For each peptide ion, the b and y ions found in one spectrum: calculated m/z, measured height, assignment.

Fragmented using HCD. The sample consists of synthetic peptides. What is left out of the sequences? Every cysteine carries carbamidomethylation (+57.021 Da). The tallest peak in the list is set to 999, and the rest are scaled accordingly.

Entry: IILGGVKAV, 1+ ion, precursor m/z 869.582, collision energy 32
#1 227.1754;548 "b2"
#2 317.2183;999 "y3"
#3 340.2595;104 "b3"
#4 397.2809;61 "b4"
#5 416.2867;149 "y4"
#6 454.3024;398 "b5"
#7 473.3082;150 "y5"
#8 530.3297;372 "y6"
#9 553.3708;413 "b6"
#10 643.4138;551 "y7"
#11 681.4658;207 "b7"
#12 752.5029;928 "b8"
#13 756.4978;76 "y8"

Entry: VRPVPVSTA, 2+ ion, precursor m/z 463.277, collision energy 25
#1 191.1026;552 "y2"
#2 226.6526;5 "b4^2+"
#3 256.1768;86 "b2"
#4 275.1790;439 "b5^2+"
#5 278.1347;226 "y3"
#6 324.7132;108 "b6^2+"
#7 353.2296;4 "b3"
#8 368.2292;93 "b7^2+"
#9 377.2031;5 "y4"
#10 418.7531;63 "b8^2+"
#11 452.2980;530 "b4"
#12 474.2558;220 "y5"
#13 549.3508;14 "b5"
#14 648.4191;999 "b6"
#15 670.3770;39 "y7"
#16 735.4512;600 "b7"
#17 826.4781;2 "y8"
#18 836.4988;53 "b8"

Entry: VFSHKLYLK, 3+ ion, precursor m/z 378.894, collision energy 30
#1 147.1128;999 "y1"
#2 247.1441;87 "b2"
#3 260.1969;386 "y2"
#4 401.2527;922 "y6^2+"
#5 423.2602;264 "y3"
#6 444.7687;809 "y7^2+"
#7 518.3029;724 "y8^2+"
#8 536.3442;360 "y4"
#9 664.4392;676 "y5"
#10 801.4981;225 "y6"
#11 888.5302;169 "y7"

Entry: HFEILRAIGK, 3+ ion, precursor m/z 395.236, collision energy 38
#1 147.1128;999 "y1"
#2 204.1343;684 "y2"
#3 285.1346;719 "b2"
#4 398.7269;653 "b6^2+"
#5 414.1772;357 "b3"
#6 434.2454;223 "b7^2+"
#7 770.5247;569 "y7"
#8 899.5673;237 "y8"

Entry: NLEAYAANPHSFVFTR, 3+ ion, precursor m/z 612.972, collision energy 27
#1 175.1190;23 "y1"
#2 228.1343;376 "b2"
#3 276.1666;15 "y2"
#4 357.1768;247 "b3"
#5 423.2350;65 "y3"
#6 428.2140;78 "b4"
#7 447.2350;131 "y7^2+"
#8 495.7614;211 "y8^2+"
#9 522.3035;22 "y4"
#10 552.7829;159 "y9^2+"
#11 588.3015;211 "y10^2+"
#12 623.8200;414 "y11^2+"
#13 669.3719;47 "y5"
#14 705.3517;530 "y12^2+"
#15 740.8702;810 "y13^2+"
#16 756.4039;211 "y6"
#17 805.3915;999 "y14^2+"
#18 861.9335;47 "y15^2+"
#19 893.4628;66 "y7"
#20 990.5156;532 "y8"
#21 1104.5585;149 "y9"
#22 1175.5956;72 "y10"
#23 1246.6327;44 "y11"

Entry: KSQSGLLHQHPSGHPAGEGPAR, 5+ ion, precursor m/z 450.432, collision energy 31
#1 172.1080;107 "y3^2+"
#2 175.1190;169 "y1"
#3 246.1561;118 "y2"
#4 343.2088;152 "y3"
#5 377.6957;633 "y8^2+"
#6 378.1880;352 "y12^3+"
#7 400.2303;487 "y4"
#8 405.2194;71 "b11^3+"
#9 431.2249;79 "b4"
#10 446.2252;64 "y9^2+"
#11 488.2463;120 "b5"
#12 498.9235;217 "b14^3+"
#13 512.2468;186 "y15^3+"
#14 518.2520;115 "y11^2+"
#15 529.2729;78 "y5"
#16 549.9415;69 "y16^3+"
#17 558.7991;166 "b10^2+"
#18 566.7783;301 "y12^2+"
#19 586.2944;999 "y6"
#20 601.3304;177 "b6"
#21 657.3315;379 "y7"
#22 679.3522;193 "b13^2+"
#23 747.8817;127 "b14^2+"
#24 754.3842;417 "y8"
#25 979.5320;104 "b9"

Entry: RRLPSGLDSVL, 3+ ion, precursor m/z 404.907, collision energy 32
#1 132.1019;333 "y1"
#2 334.2036;40 "b6^2+"
#3 390.7456;47 "b7^2+"
#4 448.2591;999 "b8^2+"
#5 491.7751;527 "b9^2+"
#6 541.3093;31 "b10^2+"

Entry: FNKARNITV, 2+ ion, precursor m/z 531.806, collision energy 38
#1 118.0863;167 "y1"
#2 219.1339;412 "y2"
#3 262.1186;235 "b2"
#4 309.1795;37 "b5^2+"
#5 366.2010;165 "b6^2+"
#6 401.2507;99 "y7^2+"
#7 422.7430;68 "b7^2+"
#8 458.2722;82 "y8^2+"
#9 461.2507;54 "b4"
#10 473.2669;37 "b8^2+"
#11 602.3621;210 "y5"
#12 617.3518;70 "b5"
#13 673.3992;999 "y6"
#14 731.3947;405 "b6"
#15 801.4941;973 "y7"
#16 844.4788;139 "b7"
#17 915.5370;328 "y8"
#18 945.5265;36 "b8"

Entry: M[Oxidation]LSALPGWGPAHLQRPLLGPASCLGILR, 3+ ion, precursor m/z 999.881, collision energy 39
#1 175.1190;651 "y1"
#2 261.1267;999 "b2"
#3 288.2030;90 "y2"
#4 348.1588;321 "b3"
#5 419.1959;281 "b4"
#6 458.3085;75 "y4"
#7 571.3926;63 "y5"
#8 731.4233;28 "y6"
#9 816.4274;112 "b15^2+"
#10 818.4553;83 "y7"
#11 825.9772;51 "y15^2+"
#12 882.5193;111 "y16^2+"
#13 951.0487;132 "y17^2+"
#14 986.5452;151 "y9"
#15 986.5673;151 "y18^2+"
#16 1035.0936;177 "y19^2+"
#17 1043.5667;248 "y10"
#18 1063.6044;263 "y20^2+"
#19 1156.6440;128 "y21^2+"
#20 1156.6506;128 "y11"
#21 1185.1548;101 "y22^2+"
#22 1233.6812;989 "y23^2+"
#23 1290.2231;77 "y24^2+"
#24 1325.7417;66 "y25^2+"
#25 1366.7875;405 "y13"
#26 1369.2578;42 "y26^2+"

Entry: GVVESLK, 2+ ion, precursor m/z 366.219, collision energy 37
#1 147.1128;999 "y1"
#2 157.0972;278 "b2"
#3 260.1969;428 "y2"
#4 347.2289;299 "y3"
#5 476.2715;121 "y4"
#6 575.3399;276 "y5"

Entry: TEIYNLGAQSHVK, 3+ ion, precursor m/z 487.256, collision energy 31
#1 147.1128;230 "y1"
#2 231.0975;836 "b2"
#3 246.1812;125 "y2"
#4 335.1876;54 "y6^2+"
#5 344.1816;165 "b3"
#6 363.6983;106 "y7^2+"
#7 383.2401;90 "y3"
#8 420.2403;83 "y8^2+"
#9 470.2722;215 "y4"
#10 477.2618;139 "y9^2+"
#11 507.2449;61 "b4"
#12 558.7935;232 "y10^2+"
#13 598.3307;284 "y5"
#14 615.3355;196 "y11^2+"
#15 621.2878;206 "b5"
#16 669.3679;245 "y6"
#17 726.3893;999 "y7"
#18 734.3719;30 "b6"
#19 791.3934;23 "b7"
#20 839.4734;241 "y8"
#21 953.5163;281 "y9"
#22 1116.5796;42 "y10"